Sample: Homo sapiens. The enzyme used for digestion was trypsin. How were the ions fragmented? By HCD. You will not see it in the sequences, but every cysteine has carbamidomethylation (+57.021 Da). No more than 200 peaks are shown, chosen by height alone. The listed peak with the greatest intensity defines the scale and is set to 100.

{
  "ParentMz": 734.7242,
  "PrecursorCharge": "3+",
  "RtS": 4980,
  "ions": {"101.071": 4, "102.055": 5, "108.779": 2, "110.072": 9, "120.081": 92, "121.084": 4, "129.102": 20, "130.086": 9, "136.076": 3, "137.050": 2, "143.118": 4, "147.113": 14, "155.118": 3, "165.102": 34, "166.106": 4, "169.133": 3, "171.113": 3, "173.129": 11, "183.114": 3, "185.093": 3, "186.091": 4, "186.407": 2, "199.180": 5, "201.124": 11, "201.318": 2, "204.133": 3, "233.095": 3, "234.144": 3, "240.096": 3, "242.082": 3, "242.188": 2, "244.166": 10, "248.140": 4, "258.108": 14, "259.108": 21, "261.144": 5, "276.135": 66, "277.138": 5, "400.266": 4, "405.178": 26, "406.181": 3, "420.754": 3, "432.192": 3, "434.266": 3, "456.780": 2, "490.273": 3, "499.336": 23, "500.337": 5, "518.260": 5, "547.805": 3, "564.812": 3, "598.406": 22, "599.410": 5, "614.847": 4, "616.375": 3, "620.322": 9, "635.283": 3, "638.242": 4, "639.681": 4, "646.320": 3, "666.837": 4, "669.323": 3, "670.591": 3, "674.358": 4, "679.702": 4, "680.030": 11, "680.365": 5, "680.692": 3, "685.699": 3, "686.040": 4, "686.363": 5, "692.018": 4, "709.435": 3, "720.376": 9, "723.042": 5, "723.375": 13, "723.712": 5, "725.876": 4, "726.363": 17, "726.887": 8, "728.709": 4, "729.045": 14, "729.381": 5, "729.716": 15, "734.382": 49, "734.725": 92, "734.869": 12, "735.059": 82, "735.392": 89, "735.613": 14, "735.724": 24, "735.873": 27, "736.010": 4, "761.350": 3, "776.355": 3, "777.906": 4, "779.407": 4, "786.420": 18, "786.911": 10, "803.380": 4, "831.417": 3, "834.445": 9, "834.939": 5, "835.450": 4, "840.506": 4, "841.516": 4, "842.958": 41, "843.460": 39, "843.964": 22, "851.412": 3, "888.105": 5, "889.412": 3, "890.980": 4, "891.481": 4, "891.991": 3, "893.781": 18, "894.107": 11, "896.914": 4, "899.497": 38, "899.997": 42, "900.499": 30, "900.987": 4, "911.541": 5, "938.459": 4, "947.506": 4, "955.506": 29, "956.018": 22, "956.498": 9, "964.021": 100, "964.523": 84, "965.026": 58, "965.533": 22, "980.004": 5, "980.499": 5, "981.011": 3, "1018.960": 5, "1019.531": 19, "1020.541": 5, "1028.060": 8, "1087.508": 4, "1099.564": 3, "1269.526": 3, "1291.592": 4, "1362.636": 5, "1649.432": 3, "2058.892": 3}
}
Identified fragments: y1 +K (147.113), y2 +P (244.166), y3 +R (400.266), y4 +V (499.336), y5 +V (598.406), y7 +NQ (840.506), y7^2+ (420.754), y8 +A (911.541), y14^2+ (786.420), y15^2+ +I (842.958), y16^2+ +I (899.497), y17^2+ +E (964.021), y18^2+ +Q (1028.060), b2 +FQ (276.135), b3 +E (405.178), b4 +I (518.260), b11^2+ (646.320), b17^2+ (980.004), y1-H2O (129.102), y1-NH3 (130.086), y6-NH3 (709.435), y14-NH3^2+ (777.906), y15-NH3^2+ (834.445), y16-NH3^2+ (890.980), y17-NH3^2+ (955.506), b2-NH3 (259.108), b18-H2O^2+ (1019.531), a2 (248.140), prec-NH3^3+ (729.045), prec^3+ (734.725), internal QE-H2O (240.096), internal QE (258.108), immonium Q (101.071), immonium E (102.055), immonium F (120.081), immonium F iso1 (121.084), b2 iso1 (277.138), b3 iso1 (406.181), y4 iso1 (500.337), y5 iso1 (599.410), prec-NH3^3+ iso1 (729.381), prec^3+ iso1 (735.059), prec^3+ iso2 (735.392), prec^3+ iso3 (735.724), y7 iso1 (841.516), y15^2+ iso1 (843.460), y15^2+ iso2 (843.964), y16-NH3^2+ iso1 (891.481), y16-NH3^2+ iso2 (891.991), y16^2+ iso1 (899.997), y16^2+ iso2 (900.499), y17^2+ iso1 (964.523), y17^2+ iso2 (965.026), y17^2+ iso3 (965.533), b17^2+ iso1 (980.499)
Putative peptide: FQEIINRSSSEANQVVRPK [0.99]
Elemental formula: C94H156N30O31
Theoretical neutral mass: 2201.1553 Da
Precursor mass error: -2.0 ppm
Bond coverage: 12 of 18
From protein: E3 ubiquitin-protein ligase UBR3 (UBR3, Q6ZT12)
Position in protein: 1046-1064
Taxon: Homo sapiens
Observed mass: 2201.151 Da
Residues whose order the peaks leave open: N6-E11, N13-Q14